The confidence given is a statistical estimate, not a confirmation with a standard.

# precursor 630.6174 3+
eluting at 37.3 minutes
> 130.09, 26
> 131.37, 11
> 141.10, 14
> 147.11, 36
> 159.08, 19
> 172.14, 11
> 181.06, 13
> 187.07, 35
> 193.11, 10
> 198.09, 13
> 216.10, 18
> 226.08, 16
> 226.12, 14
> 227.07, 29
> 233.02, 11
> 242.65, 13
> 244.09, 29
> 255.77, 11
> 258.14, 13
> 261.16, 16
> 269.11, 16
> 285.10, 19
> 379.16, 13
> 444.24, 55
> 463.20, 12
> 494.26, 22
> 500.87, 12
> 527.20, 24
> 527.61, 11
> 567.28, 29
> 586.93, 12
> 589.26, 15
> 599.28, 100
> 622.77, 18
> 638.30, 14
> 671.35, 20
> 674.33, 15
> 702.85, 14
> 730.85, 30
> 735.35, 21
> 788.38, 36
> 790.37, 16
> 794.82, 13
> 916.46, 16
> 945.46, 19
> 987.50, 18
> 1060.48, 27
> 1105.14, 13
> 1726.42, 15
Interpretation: QDGEGEATDAKNETPAEK
ID confidence: good, 90%
Bonds covered: 8 of 17; Residues whose order the peaks leave open: Q1-D2, G3-E4, G5-D9, E13-T14, P15-E17
Annotation:
147.11: y_1
444.24: y_4
674.33: y_6
788.38: y_7
916.46: y_8
987.50: y_9
494.26: y_9^2+
730.85: y_14^2+
244.09: b_2
130.09: y_1-NH3
258.14: y_2-H2O
226.08: b_2-H2O
227.07: b_2-NH3
216.10: a_2

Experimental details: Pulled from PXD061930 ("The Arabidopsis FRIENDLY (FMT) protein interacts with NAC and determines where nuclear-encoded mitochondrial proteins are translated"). This sample is of Arabidopsis thaliana origin. Conditions of this sample: material: seedlings; time: 8 days growth, 6 h biotin labelling; medium: liquid medium; extract: streptavidin-purified biotinylated proteins, on-bead trypsin digest. Proteins were proteolysed with trypsin. Measured on Q Exactive Plus.